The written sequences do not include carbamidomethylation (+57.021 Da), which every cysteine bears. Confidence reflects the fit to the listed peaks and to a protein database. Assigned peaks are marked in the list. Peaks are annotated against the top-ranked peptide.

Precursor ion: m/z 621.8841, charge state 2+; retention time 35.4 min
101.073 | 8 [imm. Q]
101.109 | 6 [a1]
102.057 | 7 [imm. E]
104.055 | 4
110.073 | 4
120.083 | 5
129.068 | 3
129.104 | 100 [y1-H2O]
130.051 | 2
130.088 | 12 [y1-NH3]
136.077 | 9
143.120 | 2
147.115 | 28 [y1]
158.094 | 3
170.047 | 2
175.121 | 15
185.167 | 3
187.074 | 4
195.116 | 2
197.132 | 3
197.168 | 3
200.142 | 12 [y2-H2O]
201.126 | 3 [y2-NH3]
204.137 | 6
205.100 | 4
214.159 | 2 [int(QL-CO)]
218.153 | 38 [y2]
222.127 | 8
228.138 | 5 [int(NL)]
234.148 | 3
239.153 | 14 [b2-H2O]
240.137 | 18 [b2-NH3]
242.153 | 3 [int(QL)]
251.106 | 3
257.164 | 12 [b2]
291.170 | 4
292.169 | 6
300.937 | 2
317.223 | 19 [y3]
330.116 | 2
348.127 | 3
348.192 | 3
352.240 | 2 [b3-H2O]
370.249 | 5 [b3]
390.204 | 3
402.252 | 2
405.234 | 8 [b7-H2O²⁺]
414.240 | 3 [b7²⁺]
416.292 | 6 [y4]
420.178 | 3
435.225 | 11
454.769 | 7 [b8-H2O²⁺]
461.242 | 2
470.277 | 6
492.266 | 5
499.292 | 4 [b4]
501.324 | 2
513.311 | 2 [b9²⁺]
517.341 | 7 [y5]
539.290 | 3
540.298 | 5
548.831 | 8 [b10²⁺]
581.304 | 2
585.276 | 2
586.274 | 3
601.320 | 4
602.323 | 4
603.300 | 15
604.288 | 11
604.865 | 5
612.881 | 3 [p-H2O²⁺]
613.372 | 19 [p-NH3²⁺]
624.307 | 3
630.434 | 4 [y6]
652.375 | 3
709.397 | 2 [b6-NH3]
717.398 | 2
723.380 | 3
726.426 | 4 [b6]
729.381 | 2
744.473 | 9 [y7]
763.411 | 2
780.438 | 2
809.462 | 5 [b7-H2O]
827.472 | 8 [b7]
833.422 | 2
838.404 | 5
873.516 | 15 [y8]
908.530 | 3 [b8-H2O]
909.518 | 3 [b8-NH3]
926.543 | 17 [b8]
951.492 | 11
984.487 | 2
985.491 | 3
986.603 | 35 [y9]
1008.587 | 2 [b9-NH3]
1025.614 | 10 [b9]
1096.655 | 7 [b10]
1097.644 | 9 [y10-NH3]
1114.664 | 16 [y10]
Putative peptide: KQLENLTVVAK, 99%
Mods: none
Chemical formula: C55H99N15O17
Calculated monoisotopic mass: 1241.7343 Da
Matched intensity: 68%
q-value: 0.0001
Measured neutral mass: 1241.754 Da

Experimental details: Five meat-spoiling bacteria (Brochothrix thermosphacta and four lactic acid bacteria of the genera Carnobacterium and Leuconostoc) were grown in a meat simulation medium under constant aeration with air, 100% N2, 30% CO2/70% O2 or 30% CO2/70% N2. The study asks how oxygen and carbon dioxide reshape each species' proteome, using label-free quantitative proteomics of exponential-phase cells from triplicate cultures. Proteins were digested with trypsin. Setup: Q Exactive HF-X, HCD.